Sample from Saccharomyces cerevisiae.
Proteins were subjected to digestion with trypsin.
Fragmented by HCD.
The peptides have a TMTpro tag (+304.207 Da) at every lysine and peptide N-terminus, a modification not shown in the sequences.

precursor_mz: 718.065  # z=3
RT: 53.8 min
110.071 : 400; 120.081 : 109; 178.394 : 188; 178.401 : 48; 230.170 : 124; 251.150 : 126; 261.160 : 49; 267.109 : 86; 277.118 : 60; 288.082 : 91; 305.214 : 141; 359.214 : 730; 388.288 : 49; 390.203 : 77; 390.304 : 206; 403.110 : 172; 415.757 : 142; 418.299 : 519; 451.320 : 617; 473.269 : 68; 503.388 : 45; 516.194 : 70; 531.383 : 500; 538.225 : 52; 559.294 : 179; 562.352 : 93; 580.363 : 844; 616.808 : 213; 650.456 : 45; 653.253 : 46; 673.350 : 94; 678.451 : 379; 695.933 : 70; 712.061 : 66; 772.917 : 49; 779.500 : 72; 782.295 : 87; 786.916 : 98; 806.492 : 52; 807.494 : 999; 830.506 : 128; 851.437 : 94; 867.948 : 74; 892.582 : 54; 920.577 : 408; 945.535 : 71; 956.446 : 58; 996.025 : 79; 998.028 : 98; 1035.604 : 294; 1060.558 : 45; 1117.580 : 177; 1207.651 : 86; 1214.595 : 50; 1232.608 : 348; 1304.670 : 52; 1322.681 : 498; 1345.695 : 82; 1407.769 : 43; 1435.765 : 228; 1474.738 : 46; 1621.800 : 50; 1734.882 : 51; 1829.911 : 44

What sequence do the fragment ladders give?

The 3+ precursor ion, m/z 718.065, has neutral mass 2151.173 Da.

y ladder from the C-terminus, baseline water + proton = 19.018:
y1 451.320: +432.302 = K(+304.21)
y2 580.363: +129.043 = E
y4 830.506: +250.143 = possibly H + L/I (order not shown)
y5 945.535: +115.029 = D
y6 1060.558: +115.023 = D
y7 1117.580: +57.022 = G
y8 1232.608: +115.028 = tentatively D
y9 1345.695: +113.087 = L/I
y10 1474.738: +129.043 = E
y11 1621.800: +147.062 = F
y12 1734.882: +113.082 = L/I
Gap from the last y ion to MH+: 417.30 = L/I with the terminal +304.21

b series, read from the N-terminus, beginning at a proton (1.007):
b1 418.299: +417.292 = L/I with the terminal +304.21
b2 531.383: +113.084 = L/I
b3 678.451: +147.068 = F
b4 807.494: +129.043 = E
b5 920.577: +113.083 = L/I
b6 1035.604: +115.027 = tentatively D
b8 1207.651: +172.047 = possibly D + G (order not shown)
b9 1322.681: +115.030 = D
b10 1435.765: +113.084 = L/I
End of the b ladder to MH+ - H2O: 698.40 = a gap, not read here

Joining the ladders at b 1435.765 and y 580.363: 137.06 = H

These steps get as far as LLFEL<gap 115.027>GDDLHEK, leaving the gaps open. L = Leu or Ile.

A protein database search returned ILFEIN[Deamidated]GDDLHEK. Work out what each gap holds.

Gap 115.027 -> N[Deamidated] (115.027)
Calculated mass 2151.171 Da; observed 2151.173 Da.

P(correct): 99%
Fragment annotation: imm. H = 110.071; imm. F = 120.081; internal LH = 251.150; internal LF = 261.160; internal HE = 267.109; internal FE = 277.118; internal N[Deamidated]GD = 288.082; whole tag = 305.214; y3^2 = 359.214; internal LFE = 390.203; a1 = 390.304; internal N[Deamidated]GDD = 403.110; y4^2 = 415.757; b1 = 418.299; y1 = 451.320; y5^2 = 473.269; a2 = 503.388; b2 = 531.383; y7^2 = 559.294; y2-18 = 562.352; y2 = 580.363; y8^2 = 616.808; a3 = 650.456; y9^2 = 673.350; b3 = 678.451; precursor-18^3 = 712.061; a4 = 779.500; b11^2 = 786.916; b4 = 807.494; y4 = 830.506; b12^2 = 851.437; y12^2 = 867.948; a5 = 892.582; b5 = 920.577; y5 = 945.535; b6 = 1035.604; y6 = 1060.558; y7 = 1117.580; b8 = 1207.651; y8-18 = 1214.595; y8 = 1232.608; b9-18 = 1304.670; b9 = 1322.681; y9 = 1345.695; a10 = 1407.769; b10 = 1435.765; y10 = 1474.738; y11 = 1621.800; y12 = 1734.882